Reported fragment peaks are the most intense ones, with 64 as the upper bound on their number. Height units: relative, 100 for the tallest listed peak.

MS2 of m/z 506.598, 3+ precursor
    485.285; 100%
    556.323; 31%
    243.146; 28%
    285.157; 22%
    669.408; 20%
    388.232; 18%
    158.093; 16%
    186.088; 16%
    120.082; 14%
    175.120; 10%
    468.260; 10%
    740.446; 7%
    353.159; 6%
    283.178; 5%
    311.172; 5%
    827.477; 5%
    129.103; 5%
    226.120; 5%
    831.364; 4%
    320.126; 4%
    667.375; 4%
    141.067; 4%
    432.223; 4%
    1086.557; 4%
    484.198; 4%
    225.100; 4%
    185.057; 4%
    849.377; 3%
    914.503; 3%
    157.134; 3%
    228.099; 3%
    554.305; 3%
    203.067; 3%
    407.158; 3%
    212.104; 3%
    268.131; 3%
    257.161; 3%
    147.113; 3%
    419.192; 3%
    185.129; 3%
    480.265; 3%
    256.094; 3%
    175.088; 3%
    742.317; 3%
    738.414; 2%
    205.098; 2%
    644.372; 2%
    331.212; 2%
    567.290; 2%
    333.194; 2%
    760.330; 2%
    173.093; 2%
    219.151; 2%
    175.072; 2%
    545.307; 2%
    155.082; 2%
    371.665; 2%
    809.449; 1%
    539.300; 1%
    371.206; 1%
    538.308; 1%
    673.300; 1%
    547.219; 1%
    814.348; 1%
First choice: NAVFGDSSALAPGGVR
How sure: 0.99
Modified residues: none
Formula: C65H104N20O22
Monoisotopic mass: 1516.7634 Da
Explained intensity: 84%
Bonds covered: 12 of 15
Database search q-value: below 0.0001
Measured neutral mass: 1516.772 Da
Labelled peaks:
    485.285; 100% y5
    556.323; 31% y6
    243.146; 28% y5²⁺
    285.157; 22% b3
    669.408; 20% y7
    388.232; 18% y4
    158.093; 16% a2
    186.088; 16% b2
    120.082; 14% Imm-F
    175.120; 10% y1
    468.260; 10% y5-NH3
    740.446; 7% y8
    353.159; 6% n/a
    283.178; 5% n/a
    311.172; 5% internal PGGV
    827.477; 5% y9
    129.103; 5% n/a
    226.120; 5% internal APG
    831.364; 4% b9-H2O
    320.126; 4% internal FGD
    667.375; 4% n/a
    141.067; 4% n/a
    432.223; 4% b4
    1086.557; 4% y12
    484.198; 4% n/a
    225.100; 4% n/a
    185.057; 4% internal DS-H2O
    849.377; 3% b9
    914.503; 3% y10
    157.134; 3% internal AL-CO
    228.099; 3% n/a
    554.305; 3% n/a
    203.067; 3% internal DS
    407.158; 3% internal FGDS
    212.104; 3% internal PGG
    268.131; 3% b3-NH3
    257.161; 3% a3
    147.113; 3% n/a
    419.192; 3% internal VFGD
    185.129; 3% internal AL
    480.265; 3% n/a
    256.094; 3% n/a
    175.088; 3% n/a
    742.317; 3% n/a
    738.414; 2% n/a
    205.098; 2% internal FG
    644.372; 2% n/a
    331.212; 2% y3
    567.290; 2% n/a
    333.194; 2% n/a
    760.330; 2% b8-H2O
    173.093; 2% n/a
    219.151; 2% n/a
    175.072; 2% internal SS
    545.307; 2% n/a
    155.082; 2% internal PG
    371.665; 2% n/a
    809.449; 1% n/a
    539.300; 1% y6-NH3
    371.206; 1% y4-NH3
    538.308; 1% n/a
    673.300; 1% b7-H2O
    547.219; 1% n/a
    814.348; 1% n/a

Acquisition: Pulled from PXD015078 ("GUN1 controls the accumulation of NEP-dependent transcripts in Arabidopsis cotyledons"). Sample organism: Arabidopsis thaliana. Sample details: strain: Col-0; genotype: wild type; material: seedlings (cotyledons); treatment: lincomycin; time: 6 days after sowing; extract: soluble protein fraction. The digest was prepared with trypsin. Source instrument: Q Exactive.